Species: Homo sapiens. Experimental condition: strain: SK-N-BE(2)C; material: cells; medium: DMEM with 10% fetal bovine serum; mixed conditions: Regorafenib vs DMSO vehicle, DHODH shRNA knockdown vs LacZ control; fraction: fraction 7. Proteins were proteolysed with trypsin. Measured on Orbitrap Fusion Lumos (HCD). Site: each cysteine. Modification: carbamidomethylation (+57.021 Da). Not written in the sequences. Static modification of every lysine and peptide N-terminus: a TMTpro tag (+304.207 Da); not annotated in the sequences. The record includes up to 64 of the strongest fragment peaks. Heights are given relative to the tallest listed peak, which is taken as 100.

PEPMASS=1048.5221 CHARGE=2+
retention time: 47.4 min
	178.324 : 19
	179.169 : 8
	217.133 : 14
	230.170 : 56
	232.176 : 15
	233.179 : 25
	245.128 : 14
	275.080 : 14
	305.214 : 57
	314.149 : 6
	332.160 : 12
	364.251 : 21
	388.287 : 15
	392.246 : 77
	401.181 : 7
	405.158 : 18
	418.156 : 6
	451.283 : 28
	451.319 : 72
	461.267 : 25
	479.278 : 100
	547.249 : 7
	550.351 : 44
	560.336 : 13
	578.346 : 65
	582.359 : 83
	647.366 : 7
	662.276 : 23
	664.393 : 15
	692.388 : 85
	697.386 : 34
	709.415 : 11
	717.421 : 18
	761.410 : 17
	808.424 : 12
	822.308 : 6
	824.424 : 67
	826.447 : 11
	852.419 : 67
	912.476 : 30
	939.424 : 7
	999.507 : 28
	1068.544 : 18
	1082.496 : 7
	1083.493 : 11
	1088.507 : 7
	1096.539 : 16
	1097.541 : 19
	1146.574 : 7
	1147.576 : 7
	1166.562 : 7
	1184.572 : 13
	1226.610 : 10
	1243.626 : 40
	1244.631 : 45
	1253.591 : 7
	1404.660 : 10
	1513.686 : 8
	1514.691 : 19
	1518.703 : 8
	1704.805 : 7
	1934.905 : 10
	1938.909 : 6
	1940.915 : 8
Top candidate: SSVNCPFSSQDMK at M+1 (90%)
Modified residues: only the fixed ones
Share of listed intensity explained: 79%
Organism: Homo sapiens
Observed mass: 2095.030 Da (M+1 peak)
Residues the ladder does not order: S9-Q10
Fragment ions: 451.32 is y(1), 582.36 is y(2), 697.39 is y(3), 912.48 is y(5), 999.51 is y(6), 1146.57 is y(7), 1243.63 is y(8), 392.25 is b(1), 479.28 is b(2), 578.35 is b(3), 692.39 is b(4), 852.42 is b(5), 1096.54 is b(7), 1513.69 is b(11), 808.42 is y(4)-NH3, 1226.61 is y(8)-NH3, 461.27 is b(2)-H2O, 560.34 is b(3)-H2O, 364.25 is a(1), 451.28 is a(2), 550.35 is a(3), 664.39 is a(4), 824.42 is a(5), 1068.54 is a(7), 217.13 is int PF-CO, 245.13 is int PF, 275.08 is int NC, 314.15 is int PFS-H2O, 332.16 is int PFS, 405.16 is int CPF, 418.16 is int SSQD, 547.25 is int PFSSQ, 662.28 is int PFSSQD, 305.21 is cleaved tag, 1097.54 is b(7) isotope, 1147.58 is y(7) isotope, 1244.63 is y(8) isotope, 1514.69 is b(11) isotope